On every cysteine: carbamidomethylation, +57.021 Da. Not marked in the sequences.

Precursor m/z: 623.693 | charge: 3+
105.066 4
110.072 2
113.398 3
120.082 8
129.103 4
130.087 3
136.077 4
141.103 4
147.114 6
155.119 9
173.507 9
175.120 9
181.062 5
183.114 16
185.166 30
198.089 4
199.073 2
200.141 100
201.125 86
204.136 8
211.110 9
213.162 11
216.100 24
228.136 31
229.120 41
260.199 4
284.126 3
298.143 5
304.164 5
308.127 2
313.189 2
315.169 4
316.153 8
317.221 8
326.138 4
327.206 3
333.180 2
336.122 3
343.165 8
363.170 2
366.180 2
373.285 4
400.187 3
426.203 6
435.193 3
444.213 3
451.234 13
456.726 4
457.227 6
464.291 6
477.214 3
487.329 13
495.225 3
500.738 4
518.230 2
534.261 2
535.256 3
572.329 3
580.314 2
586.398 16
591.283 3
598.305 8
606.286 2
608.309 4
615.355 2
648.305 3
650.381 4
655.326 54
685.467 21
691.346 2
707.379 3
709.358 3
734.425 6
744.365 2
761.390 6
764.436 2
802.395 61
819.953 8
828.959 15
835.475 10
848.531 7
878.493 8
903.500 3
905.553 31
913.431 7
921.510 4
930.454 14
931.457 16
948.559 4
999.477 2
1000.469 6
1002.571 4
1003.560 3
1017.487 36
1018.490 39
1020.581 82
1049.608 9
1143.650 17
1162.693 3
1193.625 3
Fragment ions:
y(1): 147.11
y(2): 204.14
y(3): 317.22
y(4): 464.29
y(7): 734.43
y(8): 835.48
y(9): 948.56
y(10): 1049.61
y(11): 1162.69
y(12)^2+: 650.38
y(14)^2+: 764.44
y(15)^2+: 828.96
y(16)^2+: 878.49
b(2): 213.16
b(6): 707.38
b(8): 921.51
y(1)-18: 129.10
y(1)-17: 130.09
y(15)-18^2+: 819.95
b(8)-18: 903.50
a(2): 185.17
H immonium: 110.07
F immonium: 120.08
Assignment: IVELDHLTITGNVFLGK
ID confidence: fairly confident, 90%
Other candidates: none in contention
Mods: none
Molecular formula: C86H141N21O25
Calculated mass: 1868.0407 Da
Intensity explained: 15%
Precursor neutral mass: 1868.057 Da
Order taken from the database: L4-D5, G11-V13

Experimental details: Sample organism: Saccharomyces cerevisiae. Sample details: method: nano C18 LC, Orbitrap Fusion DDA, label-free. The digestion used trypsin. Fragmented using HCD.